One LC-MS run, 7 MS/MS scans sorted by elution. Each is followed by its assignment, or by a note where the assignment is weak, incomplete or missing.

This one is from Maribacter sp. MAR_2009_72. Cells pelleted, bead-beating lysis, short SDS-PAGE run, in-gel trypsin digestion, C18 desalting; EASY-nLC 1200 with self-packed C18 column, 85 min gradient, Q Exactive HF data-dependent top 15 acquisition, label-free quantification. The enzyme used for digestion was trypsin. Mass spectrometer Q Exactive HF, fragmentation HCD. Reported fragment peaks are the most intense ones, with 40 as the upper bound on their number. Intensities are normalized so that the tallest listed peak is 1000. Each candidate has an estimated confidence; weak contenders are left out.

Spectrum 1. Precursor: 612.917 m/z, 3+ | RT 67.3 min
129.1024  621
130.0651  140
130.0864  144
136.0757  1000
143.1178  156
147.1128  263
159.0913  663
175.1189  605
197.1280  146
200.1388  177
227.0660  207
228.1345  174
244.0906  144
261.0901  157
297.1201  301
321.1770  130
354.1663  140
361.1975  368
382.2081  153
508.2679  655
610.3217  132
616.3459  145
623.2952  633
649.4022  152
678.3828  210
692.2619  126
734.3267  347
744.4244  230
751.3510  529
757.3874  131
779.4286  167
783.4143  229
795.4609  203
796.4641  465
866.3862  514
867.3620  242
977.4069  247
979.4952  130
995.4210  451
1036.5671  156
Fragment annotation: 175.1189 [y1 +R]; 361.1975 [y2 +W]; 508.2679 [y3 +F]; 623.2952 [y4 +D]; 751.3510 [y5 +Q]; 866.3862 [y6 +D]; 995.4210 [y7 +E]; 734.3267 [y5-NH3]; 977.4069 [y7-H2O]; 692.2619 [b6-H2O]; 244.0906 [DQ internal]; 261.0901 [ME internal]; 136.0757 [imm. Y]; 159.0913 [imm. W]
Putative IDs:
  WSDASYMEDQDFWR as its M+1 isotope (0.99)
Modified residues: none
Observed mass: 1835.729 Da (M+1 peak)

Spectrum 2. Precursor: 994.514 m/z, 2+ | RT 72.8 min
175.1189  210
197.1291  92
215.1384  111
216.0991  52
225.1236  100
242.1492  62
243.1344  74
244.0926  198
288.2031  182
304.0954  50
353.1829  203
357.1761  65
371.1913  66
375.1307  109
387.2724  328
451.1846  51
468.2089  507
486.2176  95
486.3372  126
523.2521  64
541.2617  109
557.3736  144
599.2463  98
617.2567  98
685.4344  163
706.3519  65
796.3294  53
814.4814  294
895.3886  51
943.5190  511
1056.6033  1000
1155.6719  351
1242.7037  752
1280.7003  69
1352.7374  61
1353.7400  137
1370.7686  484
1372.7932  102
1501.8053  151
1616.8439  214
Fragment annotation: 175.1189 [y1 +R]; 288.2031 [y2 +L]; 387.2724 [y3 +V]; 486.3372 [y4 +V]; 557.3736 [y5 +A]; 685.4344 [y6 +Q]; 814.4814 [y7 +E]; 943.5190 [y8 +E]; 1056.6033 [y9 +L]; 1155.6719 [y10 +V]; 1242.7037 [y11 +S]; 1370.7686 [y12 +Q]; 1501.8053 [y13 +M]; 1616.8439 [y14 +D]; 243.1344 [b2 +EL]; 371.1913 [b3 +Q]; 486.2176 [b4 +D]; 617.2567 [b5 +M]; 1352.7374 [y12-H2O]; 1353.7400 [y12-NH3]; 225.1236 [b2-H2O]; 353.1829 [b3-H2O]; 468.2089 [b4-H2O]; 599.2463 [b5-H2O]; 215.1384 [a2]; 216.0991 [QS internal]; 242.1492 [LQ internal]; 244.0926 [QD internal]; 357.1761 [LQD internal]; 375.1307 [QDM internal]
Putative IDs:
  ELQDMQSVLEEQAVVLR as its M+1 isotope (0.99)
Modified residues: none
Observed mass: 1987.013 Da (M+1 peak)

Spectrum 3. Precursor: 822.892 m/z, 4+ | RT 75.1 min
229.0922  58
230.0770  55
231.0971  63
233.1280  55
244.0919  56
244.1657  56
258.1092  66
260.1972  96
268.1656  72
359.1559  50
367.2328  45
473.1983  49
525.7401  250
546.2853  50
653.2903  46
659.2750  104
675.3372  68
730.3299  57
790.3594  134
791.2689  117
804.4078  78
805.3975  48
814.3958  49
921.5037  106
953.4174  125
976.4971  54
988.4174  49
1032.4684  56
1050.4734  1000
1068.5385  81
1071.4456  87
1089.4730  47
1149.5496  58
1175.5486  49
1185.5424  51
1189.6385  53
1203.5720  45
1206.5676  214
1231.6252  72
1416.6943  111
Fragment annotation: 260.1972 [y2 +LK]; 546.2853 [y5 +NGD]; 675.3372 [y6 +E]; 790.3594 [y7 +D]; 953.4174 [y8 +Y]; 1050.4734 [y9 +P]; 525.7401 [y9 2+]; 1149.5496 [y10 +V]; 1206.5676 [y11 +G]; 1416.6943 [y13 +PL]; 231.0971 [b2 +TE]; 359.1559 [b3 +Q]; 473.1983 [b4 +N]; 659.2750 [b5 +W]; 988.4174 [b9]; 1089.4730 [b10 +T]; 1032.4684 [y9-H2O]; 814.3958 [y15-NH3 2+]; 1071.4456 [b10-H2O]; 229.0922 [NN internal]; 244.0919 [EN internal]; 258.1092 [EQ internal]; 268.1656 [PLG internal]; 367.2328 [PLGV internal]
Putative IDs:
  TEQNWGSNATLGEALANNPLGVPYDENGDLK as its M+1 isotope (0.85)
  TEQNWGSNATLGEALANN[+0.9840]PLGVPYDENGDLK (0.05)
  TEQNWGSNATLGEALAN[+0.9840]NPLGVPYDENGDLK (0.05)
The extra dalton could be deamidation or an isotope peak.
Modified residues: none
Observed mass: 3287.539 Da (M+1 peak)

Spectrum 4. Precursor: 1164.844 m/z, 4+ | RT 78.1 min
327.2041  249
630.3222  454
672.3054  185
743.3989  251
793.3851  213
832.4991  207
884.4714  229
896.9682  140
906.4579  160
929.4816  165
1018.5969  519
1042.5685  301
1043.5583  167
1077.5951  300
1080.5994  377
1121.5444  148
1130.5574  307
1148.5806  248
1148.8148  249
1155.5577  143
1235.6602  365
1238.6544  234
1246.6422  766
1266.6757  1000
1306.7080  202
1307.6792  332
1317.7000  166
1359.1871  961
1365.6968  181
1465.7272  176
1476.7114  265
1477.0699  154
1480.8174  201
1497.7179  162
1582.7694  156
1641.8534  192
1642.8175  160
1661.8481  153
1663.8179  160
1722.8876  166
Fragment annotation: 630.3222 [y6]; 743.3989 [y7 +L]; 929.4816 [y8 +W]; 1042.5685 [y9 +L]; 1641.8534 [y14]; 1246.6422 [y22 2+]; 1359.1871 [y24 2+ +PQ]; 906.4579 [y24 3+]; 327.2041 [b3 +VQV]; 884.4714 [b7]; 1080.5994 [b9 +PV]; 1266.6757 [b10 +W]; 1130.5574 [b19 2+]; 1121.5444 [b19-H2O 2+]; 672.3054 [PQGIEM[+15.9949] internal]
Putative IDs:
  VQVWTNRPVWPQGIEM[+15.9949]PQPNASLRPDALNWDLWLGPATER as its M+2 isotope (0.85)
  other (0.15)
Modified residues: oxidation on M16
Observed mass: 4655.347 Da (M+2 peak)

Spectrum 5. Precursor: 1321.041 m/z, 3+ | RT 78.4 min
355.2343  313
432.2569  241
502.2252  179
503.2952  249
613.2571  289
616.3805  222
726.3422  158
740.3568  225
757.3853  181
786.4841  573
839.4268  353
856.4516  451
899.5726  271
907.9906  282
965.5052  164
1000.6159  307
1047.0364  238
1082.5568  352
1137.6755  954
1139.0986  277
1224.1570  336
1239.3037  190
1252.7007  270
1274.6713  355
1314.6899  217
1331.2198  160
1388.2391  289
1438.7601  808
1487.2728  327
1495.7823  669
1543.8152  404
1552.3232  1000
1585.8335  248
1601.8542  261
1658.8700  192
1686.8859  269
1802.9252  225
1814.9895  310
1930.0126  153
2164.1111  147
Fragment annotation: 432.2569 [y4]; 503.2952 [y5 +A]; 616.3805 [y6 +L]; 786.4841 [y8 +GL]; 899.5726 [y9 +I]; 1000.6159 [y10 +T]; 1137.6755 [y11 +H]; 1252.7007 [y12 +D]; 1438.7601 [y14 +GE]; 1585.8335 [y15 +F]; 1686.8859 [y16 +T]; 1814.9895 [y17 +K]; 907.9906 [y17 2+]; 1930.0126 [y18 +D]; 965.5052 [y18 2+]; 1047.0364 [y19 2+ +Y]; 2164.1111 [y20 +A]; 1082.5568 [y20 2+]; 1139.0986 [y21 2+ +L]; 1224.1570 [y23 2+ +GL]; 1274.6713 [y24 2+ +T]; 1331.2198 [y25 2+ +L]; 1388.2391 [y26 2+ +N]; 1495.7823 [y28 2+ +NT]; 1552.3232 [y29 2+ +L]; 1601.8542 [y30 2+ +V]; 1658.8700 [y31 2+ +N]; 1802.9252 [y34 2+ +SSN]; 355.2343 [b3 +LLQ]; 757.3853 [b7]; 856.4516 [b8 +V]; 1487.2728 [y28-NH3 2+]; 1543.8152 [y29-NH3 2+]; 740.3568 [b7-NH3]; 839.4268 [b8-NH3]; 1314.6899 [precursor-NH3 3+]
Putative IDs:
  LLQSSNNVLNTNLTGLLAYDKTFGEDHTIGLLAGVTR as its M+2 isotope (0.99)
Modified residues: none
Observed mass: 3960.101 Da (M+2 peak)

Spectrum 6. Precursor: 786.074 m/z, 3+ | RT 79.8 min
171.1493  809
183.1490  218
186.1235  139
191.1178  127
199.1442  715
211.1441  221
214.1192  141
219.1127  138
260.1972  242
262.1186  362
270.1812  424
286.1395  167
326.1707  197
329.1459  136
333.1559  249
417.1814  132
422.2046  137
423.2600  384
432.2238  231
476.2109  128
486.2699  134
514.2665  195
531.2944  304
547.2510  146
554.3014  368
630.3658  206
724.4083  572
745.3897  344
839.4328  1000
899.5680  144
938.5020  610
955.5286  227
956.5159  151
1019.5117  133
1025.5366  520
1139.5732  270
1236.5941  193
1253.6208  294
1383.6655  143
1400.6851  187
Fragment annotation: 260.1972 [y2 +IK]; 423.2600 [y3 +Y]; 554.3014 [y4 +M]; 724.4083 [y6 +GL]; 839.4328 [y7 +D]; 938.5020 [y8 +V]; 1025.5366 [y9 +S]; 1139.5732 [y10 +N]; 1253.6208 [y11 +N]; 1400.6851 [y12 +F]; 199.1442 [b2 +VV]; 270.1812 [b3 +A]; 531.2944 [b5 +FN]; 630.3658 [b6 +V]; 745.3897 [b7 +D]; 955.5286 [b9 +PL]; 1236.5941 [y11-NH3]; 1383.6655 [y12-NH3]; 514.2665 [b5-NH3]; 171.1493 [a2]; 183.1490 [PL-CO internal]; 186.1235 [NV-CO internal]; 191.1178 [AF-CO internal]; 211.1441 [PL internal]; 214.1192 [NV internal]; 219.1127 [AF internal]; 262.1186 [FN internal]; 286.1395 [DGL internal]; 326.1707 [DPL internal]; 329.1459 [NVD internal]; 333.1559 [AFN internal]; 417.1814 [DGLM internal]; 432.2238 [VAFN internal]; 476.2109 [FNVD internal]
Putative IDs:
  VVAFNVDPLFNNSVDGLMYIK as its M+1 isotope (0.99)
Modified residues: none
Observed mass: 2355.200 Da (M+1 peak)

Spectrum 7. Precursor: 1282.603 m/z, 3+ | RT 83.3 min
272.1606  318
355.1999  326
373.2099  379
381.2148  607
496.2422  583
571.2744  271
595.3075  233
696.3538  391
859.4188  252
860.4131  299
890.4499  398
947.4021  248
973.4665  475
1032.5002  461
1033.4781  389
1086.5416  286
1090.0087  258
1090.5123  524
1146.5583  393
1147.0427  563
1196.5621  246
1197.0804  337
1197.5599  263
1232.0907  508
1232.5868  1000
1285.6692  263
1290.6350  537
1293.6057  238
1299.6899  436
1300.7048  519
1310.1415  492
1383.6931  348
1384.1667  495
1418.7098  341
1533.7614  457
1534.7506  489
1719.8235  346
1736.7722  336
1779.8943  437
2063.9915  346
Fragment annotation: 381.2148 [y3 +FSK]; 496.2422 [y4 +D]; 595.3075 [y5 +V]; 696.3538 [y6 +T]; 859.4188 [y7 +Y]; 973.4665 [y8 +N]; 1736.7722 [y33 2+]; 272.1606 [b3 +TGI]; 373.2099 [b4 +T]; 947.4021 [b10]; 355.1999 [b4-H2O]; 571.2744 [b6-H2O]
Putative IDs:
  TGITSEGDGEM[+15.9949]FGVAVNNGSSIADDKGFVNYTVDFSK as its M+1 isotope (0.80)
  TGITSEGDGEM[+15.9949]FGVAVNN[+0.9840]GSSIADDKGFVNYTVDFSK (0.10)
  other (0.10)
The extra dalton could be deamidation or an isotope peak.
Observed mass: 3844.787 Da (M+1 peak)